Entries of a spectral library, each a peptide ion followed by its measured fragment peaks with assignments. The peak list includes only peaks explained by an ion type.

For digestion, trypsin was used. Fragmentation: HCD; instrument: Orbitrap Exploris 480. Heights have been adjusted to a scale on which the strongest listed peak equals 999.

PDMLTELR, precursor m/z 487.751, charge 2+
-----
    102.055|22 [immonium E]
    104.053|42 [immonium M]
    158.092|22 [y1-NH3]
    175.119|127 [y1]
    185.092|310 [a2]
    197.128|14 [LT-H2O internal]
    213.087|709 [b2]
    215.139|20 [LT internal]
    217.136|23 [ML-CO internal]
    245.130|15 [ML internal]
    247.074|15 [DM internal]
    271.176|26 [y2-NH3]
    288.203|226 [y2]
    316.133|23 [a3]
    326.117|23 [b3-H2O]
    344.127|261 [b3]
    417.245|68 [y3]
    478.745|30 [prec-H2O²⁺]
    501.267|18 [y4-NH3]
    518.293|452 [y4]
    540.248|12 [b5-H2O]
    631.377|415 [y5]
    687.297|15 [b6]
    744.406|20 [y6-H2O]
    762.417|740 [y6]
    859.432|39 [y7-H2O]
    877.443|999 [y7]
-----
Reliability: 0.99

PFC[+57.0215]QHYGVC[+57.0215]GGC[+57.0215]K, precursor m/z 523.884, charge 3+
-----
    101.107|58 [immonium K]
    110.071|342 [immonium H]
    120.081|109 [immonium F]
    129.102|999 [y1-H2O]
    130.086|213 [y1-NH3]
    133.043|105 [immonium C(cam)]
    136.076|307 [immonium Y]
    147.113|408 [y1]
    217.133|158 [a2]
    335.642|58 [b5²⁺]
    421.182|58 [y4]
    581.214|131 [y5]
    663.259|100 [y11²⁺]
    670.278|98 [b5]
    736.797|171 [y12²⁺]
    737.303|332 [y7]
    900.368|143 [y8]
    1037.426|54 [y9]
-----
Reliability: 0.99

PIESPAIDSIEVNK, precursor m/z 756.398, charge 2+
-----
    102.055|262 [immonium E]
    129.102|184 [y1-H2O]
    130.087|88 [y1-NH3]
    147.113|200 [y1]
    169.098|49 [PA internal]
    183.149|999 [a2]
    211.144|541 [b2]
    261.156|141 [y2]
    340.187|298 [b3]
    360.225|83 [y3]
    397.207|51 [PAID internal]
    427.219|270 [b4]
    489.267|94 [y4]
    543.298|97 [y10²⁺]
    595.303|54 [b6]
    689.384|110 [y6]
    747.394|120 [prec-H2O²⁺]
    747.887|89 [prec-NH3²⁺]
    804.408|170 [y7]
    917.501|61 [y8]
    988.537|73 [y9]
    1085.584|624 [y10]
    1172.616|320 [y11]
    1283.654|86 [y12-H2O]
    1301.660|430 [y12]
    1414.740|92 [y13]
-----
Reliability: 0.99

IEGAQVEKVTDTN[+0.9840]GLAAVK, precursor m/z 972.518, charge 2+
-----
    129.102|360 [y1-H2O]
    130.086|172 [y1-NH3]
    147.113|458 [y1]
    215.139|130 [a2]
    243.134|234 [b2]
    246.181|492 [y2]
    257.123|114 [GAQ internal]
    300.155|218 [b3]
    317.218|405 [y3]
    343.199|111 [a4]
    371.192|224 [b4]
    499.251|307 [b5]
    558.360|999 [y6]
    598.319|393 [b6]
    673.392|304 [y7]
    722.351|146 [b14²⁺]
    722.848|152 [b14²⁺ isotope]
    727.358|323 [b7]
    774.435|790 [y8]
    778.897|247 [b15²⁺]
    787.423|142 [y15²⁺]
    787.920|163 [y15²⁺ isotope]
    814.412|256 [b16²⁺]
    822.942|123 [y16²⁺]
    849.927|174 [b17²⁺]
    850.430|252 [b17²⁺ isotope]
    851.456|603 [y17²⁺]
    855.453|187 [b8]
    889.461|220 [y9]
    915.977|200 [y18²⁺]
    916.477|267 [y18²⁺ isotope]
    954.525|690 [b9]
    963.504|458 [prec-H2O²⁺]
    964.006|601 [prec-NH3²⁺]
    990.509|782 [y10]
    1055.569|179 [b10]
    1089.576|602 [y11]
    1170.598|447 [b11]
    1217.673|513 [y12]
    1346.714|576 [y13]
    1386.681|437 [b13]
    1445.784|343 [y14]
    1698.853|149 [b17]
-----
Reliability: 0.99